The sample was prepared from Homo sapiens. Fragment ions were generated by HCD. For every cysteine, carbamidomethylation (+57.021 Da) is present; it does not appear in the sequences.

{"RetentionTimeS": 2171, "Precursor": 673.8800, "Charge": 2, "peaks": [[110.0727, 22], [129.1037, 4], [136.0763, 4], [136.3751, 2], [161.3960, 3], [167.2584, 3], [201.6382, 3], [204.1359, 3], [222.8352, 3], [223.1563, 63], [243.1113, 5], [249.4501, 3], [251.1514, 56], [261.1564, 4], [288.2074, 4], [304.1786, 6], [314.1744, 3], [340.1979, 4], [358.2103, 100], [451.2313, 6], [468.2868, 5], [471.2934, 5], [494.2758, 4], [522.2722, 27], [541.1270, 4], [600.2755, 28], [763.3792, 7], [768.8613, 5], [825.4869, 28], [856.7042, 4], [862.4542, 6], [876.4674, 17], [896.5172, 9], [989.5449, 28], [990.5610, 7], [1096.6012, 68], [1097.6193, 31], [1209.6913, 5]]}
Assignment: HIAEAPGSLLPGGK
Posterior probability: 0.99
Calculated mass: 1345.7354 Da | Mass error: +7.5 ppm | Matched intensity: 80% | Backbone bonds with an ion: 9 of 13 | From protein: Putative methyltransferase NSUN5C (NSUN5P2, Q63ZY6) | Organism: Homo sapiens | Residues whose order the peaks leave open: A3-E4, P6-S8, G13-K14
Fragment annotation:
110.0727	H immonium
129.1037	y1-H2O
204.1359	y2
223.1563	a2
251.1514	b2
261.1564	y3
304.1786	b3-H2O
314.1744	internal-IAE
340.1979	y4-H2O
358.2103	y4
451.2313	b4
468.2868	internal-PGSLL
471.2934	y5
494.2758	a5
522.2722	b5
763.3792	b8
825.4869	y9
876.4674	b9
896.5172	y10
989.5449	b10
1096.6012	y12
1209.6913	y13